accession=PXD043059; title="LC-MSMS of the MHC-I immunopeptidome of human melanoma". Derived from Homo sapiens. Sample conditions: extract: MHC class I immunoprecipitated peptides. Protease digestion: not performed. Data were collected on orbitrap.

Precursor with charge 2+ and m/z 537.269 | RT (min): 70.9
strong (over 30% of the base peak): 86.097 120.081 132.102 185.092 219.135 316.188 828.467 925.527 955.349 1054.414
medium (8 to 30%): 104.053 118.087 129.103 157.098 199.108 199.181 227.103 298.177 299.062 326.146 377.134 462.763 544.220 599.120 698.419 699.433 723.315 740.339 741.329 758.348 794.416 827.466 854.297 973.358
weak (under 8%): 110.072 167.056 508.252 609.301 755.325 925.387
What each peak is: 86.097 is imm(L/I), 316.188 is y3, 219.135 is y2, 132.102 is y1, 740.339 is b7-H2O, 104.053 is imm(M), 758.348 is b7, 544.220 is b5, 741.329 is b7-NH3, 326.146 is int PNN, 298.177 is y3-H2O
Candidates, best first:
1. MPNNSLTPSL (high, 90%)
Modifications: none
Elemental formula: C45H76N12O16S
Share of listed intensity explained: 35%
Bond coverage: 4 of 9
Neutral mass: 1072.523 Da